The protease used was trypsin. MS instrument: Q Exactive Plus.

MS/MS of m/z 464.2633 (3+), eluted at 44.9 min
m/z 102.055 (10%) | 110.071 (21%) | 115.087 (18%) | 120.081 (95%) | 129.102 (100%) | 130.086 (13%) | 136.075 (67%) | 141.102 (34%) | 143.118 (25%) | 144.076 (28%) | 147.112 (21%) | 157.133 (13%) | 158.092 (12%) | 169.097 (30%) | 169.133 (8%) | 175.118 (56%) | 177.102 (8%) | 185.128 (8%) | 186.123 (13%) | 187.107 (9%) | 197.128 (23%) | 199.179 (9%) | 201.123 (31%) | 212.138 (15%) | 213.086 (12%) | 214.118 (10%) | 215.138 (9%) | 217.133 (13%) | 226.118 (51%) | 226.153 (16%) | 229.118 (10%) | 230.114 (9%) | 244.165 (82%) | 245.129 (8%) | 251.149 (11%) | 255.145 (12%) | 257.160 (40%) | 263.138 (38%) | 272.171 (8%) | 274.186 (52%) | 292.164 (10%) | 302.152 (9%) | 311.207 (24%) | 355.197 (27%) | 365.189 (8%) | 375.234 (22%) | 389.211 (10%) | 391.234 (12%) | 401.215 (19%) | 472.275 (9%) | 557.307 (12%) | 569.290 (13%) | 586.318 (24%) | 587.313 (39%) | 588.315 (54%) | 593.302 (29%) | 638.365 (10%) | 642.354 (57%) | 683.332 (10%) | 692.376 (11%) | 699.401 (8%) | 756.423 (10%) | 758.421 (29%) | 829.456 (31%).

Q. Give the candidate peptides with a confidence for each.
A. YKVPFGLNVEPK
Assignment confidence: secure, 99%
Alternatives: n/a

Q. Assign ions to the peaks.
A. 147.112: y1 | 244.165: y2 | 187.107: y3²⁺ | 472.275: y4 | 586.318: y5 | 699.401: y6 | 756.423: y7 | 292.164: b2 | 391.234: b3 | 692.376: b6 | 129.102: y1-H2O | 130.086: y1-NH3 | 226.153: y2-H2O | 355.197: y3-H2O | 569.290: y5-NH3 | 401.215: int VPFG | 102.055: imm. E | 120.081: imm. F | 136.075: imm. Y

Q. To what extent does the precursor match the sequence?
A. The calculated m/z is 464.2625, so the error is +1.7 ppm.

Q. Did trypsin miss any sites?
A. Total missed: 1 (after K2).